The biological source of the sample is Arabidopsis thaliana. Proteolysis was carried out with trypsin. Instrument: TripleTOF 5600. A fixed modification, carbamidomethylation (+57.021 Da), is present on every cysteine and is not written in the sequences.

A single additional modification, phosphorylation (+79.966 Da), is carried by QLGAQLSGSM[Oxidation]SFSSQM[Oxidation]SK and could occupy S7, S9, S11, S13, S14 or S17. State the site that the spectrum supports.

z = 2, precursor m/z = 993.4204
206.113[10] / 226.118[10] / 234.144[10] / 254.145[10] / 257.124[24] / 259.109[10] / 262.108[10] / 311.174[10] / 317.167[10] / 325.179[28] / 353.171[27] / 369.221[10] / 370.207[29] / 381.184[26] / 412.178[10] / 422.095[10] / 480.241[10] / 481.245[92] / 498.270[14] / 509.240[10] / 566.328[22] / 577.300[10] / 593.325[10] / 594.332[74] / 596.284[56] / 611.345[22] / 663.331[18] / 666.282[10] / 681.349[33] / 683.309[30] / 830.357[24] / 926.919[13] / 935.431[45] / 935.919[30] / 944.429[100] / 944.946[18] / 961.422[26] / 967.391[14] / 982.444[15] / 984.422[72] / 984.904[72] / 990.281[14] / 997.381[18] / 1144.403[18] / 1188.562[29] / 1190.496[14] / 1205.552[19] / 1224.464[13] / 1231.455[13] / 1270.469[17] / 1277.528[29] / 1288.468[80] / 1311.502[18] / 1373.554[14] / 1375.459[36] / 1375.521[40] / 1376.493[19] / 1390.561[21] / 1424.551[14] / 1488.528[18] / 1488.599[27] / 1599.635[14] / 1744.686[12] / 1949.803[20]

Checked against y8+ at 997.381 and y9+ at 1144.403: S11 fits, no fit for S9. The modification must be on S11, not on S13, to fit y6+ at 683.309 and y7+ at 830.357. S11 accounts for y6+ at 683.309, y7+ at 830.357 and b13+ at 1390.561, which S14 cannot do. S11 is the site: QLGAQLSGSM[Oxidation]S[Phospho]FSSQM[Oxidation]SK.

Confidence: good
Other possibilities: QLGAQLSGSM[Oxidation]SFS[Phospho]SQM[Oxidation]SK, speculative
Marked peaks, taking the likeliest candidate:
y2+: 234.144
y3+: 381.184
y4+: 509.240
y6+: 683.309
y7+: 830.357
y8+: 997.381
y9+: 1144.403
y10+: 1231.455
y11+: 1288.468
y13+: 1488.599
y16+: 1744.686
b4+: 370.207
b5+: 498.270
b6+: 611.345
b13+: 1390.561
y6-NH3+: 666.282
y11-H3PO4+: 1190.496
y11-CH4SO+: 1224.464
y11-H2O+: 1270.469
y12-H3PO4+: 1277.528
y12-CH4SO+: 1311.502
y14-NH3+: 1599.635
b5-NH3+: 481.245
b6-NH3+: 594.332
b7-NH3+: 681.349
b12-H3PO4+: 1205.552
b13-NH3+: 1373.554
precursor-H3PO4++: 944.429
precursor-CH4SO++: 961.422
precursor-H2O++: 984.422
precursor-NH3++: 984.904
int(GAQ): 257.124